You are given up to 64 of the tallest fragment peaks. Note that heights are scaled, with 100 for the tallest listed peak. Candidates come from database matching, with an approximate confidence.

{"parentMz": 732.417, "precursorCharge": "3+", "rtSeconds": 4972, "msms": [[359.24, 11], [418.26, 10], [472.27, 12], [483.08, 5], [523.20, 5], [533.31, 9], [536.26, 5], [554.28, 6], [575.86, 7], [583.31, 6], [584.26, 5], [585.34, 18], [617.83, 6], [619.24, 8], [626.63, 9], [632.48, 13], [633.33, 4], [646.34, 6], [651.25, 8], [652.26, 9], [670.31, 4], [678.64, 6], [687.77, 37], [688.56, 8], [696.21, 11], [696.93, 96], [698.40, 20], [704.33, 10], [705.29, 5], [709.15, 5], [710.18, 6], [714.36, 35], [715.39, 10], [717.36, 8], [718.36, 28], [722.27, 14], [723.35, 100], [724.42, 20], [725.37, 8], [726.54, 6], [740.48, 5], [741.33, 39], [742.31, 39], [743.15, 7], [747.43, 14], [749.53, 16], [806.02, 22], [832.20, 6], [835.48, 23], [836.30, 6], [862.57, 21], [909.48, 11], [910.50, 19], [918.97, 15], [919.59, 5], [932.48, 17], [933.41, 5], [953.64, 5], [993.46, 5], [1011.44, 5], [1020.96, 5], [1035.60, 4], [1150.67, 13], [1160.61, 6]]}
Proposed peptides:
* [TMTpro]-LDVDGQIDSIHLLLSPR [secure]
Calculated monoisotopic mass: 2194.2282 Da
Share of listed intensity explained: 32%
Backbone bonds with an ion: 12 of 16
Precursor neutral mass: 2194.229 Da
Fragment matches: 359.24 [y3] | 472.27 [y4] | 585.34 [y5] | 698.40 [y6] | 835.48 [y7] | 1035.60 [y9] | 1150.67 [y10] | 575.86 [y10++] | 696.21 [y12++] | 418.26 [b1] | 533.31 [b2] | 747.43 [b4] | 932.48 [b6] | 1160.61 [b8] | 749.53 [b11++] | 806.02 [b12++] | 862.57 [b13++] | 918.97 [b14++] | 632.48 [y11++ or b3] | 910.50 [b14-NH3++ or b14-H2O++] | 836.30 [y7 13C] | 933.41 [b6 13C]

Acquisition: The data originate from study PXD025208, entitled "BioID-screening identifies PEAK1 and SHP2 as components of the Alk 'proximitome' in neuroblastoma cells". Source species: Homo sapiens. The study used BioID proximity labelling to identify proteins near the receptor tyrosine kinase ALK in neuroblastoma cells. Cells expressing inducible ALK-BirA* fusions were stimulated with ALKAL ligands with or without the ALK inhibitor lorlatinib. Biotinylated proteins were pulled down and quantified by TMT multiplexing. Proteolysis was carried out with trypsin. MS2 spectra: CID, acquired on Orbitrap Fusion Lumos. Fragment masses are of low resolution, good to about 0.5 m/z.